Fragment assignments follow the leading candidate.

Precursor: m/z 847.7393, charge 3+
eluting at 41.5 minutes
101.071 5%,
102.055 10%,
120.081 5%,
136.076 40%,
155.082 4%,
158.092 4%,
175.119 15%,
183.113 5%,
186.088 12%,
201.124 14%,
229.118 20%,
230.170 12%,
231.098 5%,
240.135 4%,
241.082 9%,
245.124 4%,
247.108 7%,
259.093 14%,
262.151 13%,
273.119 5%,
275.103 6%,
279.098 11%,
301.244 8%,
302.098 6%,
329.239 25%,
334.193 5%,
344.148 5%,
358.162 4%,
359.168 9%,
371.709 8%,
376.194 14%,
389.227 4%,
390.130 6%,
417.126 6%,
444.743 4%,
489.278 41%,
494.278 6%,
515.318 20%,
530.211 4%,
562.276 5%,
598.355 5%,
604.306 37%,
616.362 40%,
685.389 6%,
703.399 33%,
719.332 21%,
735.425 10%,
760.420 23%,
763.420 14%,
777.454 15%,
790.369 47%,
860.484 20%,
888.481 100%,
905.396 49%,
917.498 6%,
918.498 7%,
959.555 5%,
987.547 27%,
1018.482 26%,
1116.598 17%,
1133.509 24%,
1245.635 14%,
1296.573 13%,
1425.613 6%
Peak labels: 175.119 y1+ +R, 262.151 y2+ +S, 376.194 y3+ +N, 489.278 y4+ +I, 604.306 y5+ +D, 719.332 y6+ +D, 790.369 y7+ +A, 905.396 y8+ +D, 1018.482 y9+ +L, 1133.509 y10+ +D, 1296.573 y11+ +Y, 1425.613 y12+ +E, 329.239 b1+ +(+229.16)-V, 515.318 b2+ +W, 616.362 b3+ +T, 703.399 b4+ +S, 760.420 b5+ +G, 888.481 b6+ +Q, 987.547 b7+ +V, 1116.598 b8+ +E, 1245.635 b9+ +E, 158.092 y1-NH3+, 245.124 y2-NH3+, 359.168 y3-NH3+, 598.355 b3-H2O+, 685.389 b4-H2O+, 301.244 a1+, 860.484 a6+, 959.555 a7+, 186.088 internal GQ, 201.124 internal VE-CO, 229.118 internal VE, 231.098 internal EE-CO, 241.082 internal EE-H2O, 259.093 internal EE, 273.119 internal SGQ, 279.098 internal YD, 302.098 internal DAD, 344.148 internal DLD, 358.162 internal VEE, 417.126 internal DADD, 101.071 Q immonium, 102.055 E immonium, 136.076 Y immonium, 230.170 tag ion
Interpretation: (+229.16)-VWTSGQVEEYDLDADDINSR
Conf.: very strong, 99%
Chemical formula: C106[13C]4H166N27[15N]O41
Monoisotopic mass: 2540.1870 Da
Cleavages seen: 19 of 19
Protein: Aquaporin-1 (AQP1, P29972)
Protein's organism: Homo sapiens

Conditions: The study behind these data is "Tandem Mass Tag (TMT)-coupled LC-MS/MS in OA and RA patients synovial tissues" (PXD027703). Sample source (organism): Homo sapiens. Experimental condition: run type: fraction series; material: synovial tissue; mixed groups: rheumatoid arthritis pools and osteoarthritis pools; extract: high pH reversed-phase peptide fraction. The enzyme used for digestion was trypsin. Fragment spectra were generated by HCD and measured on Q Exactive.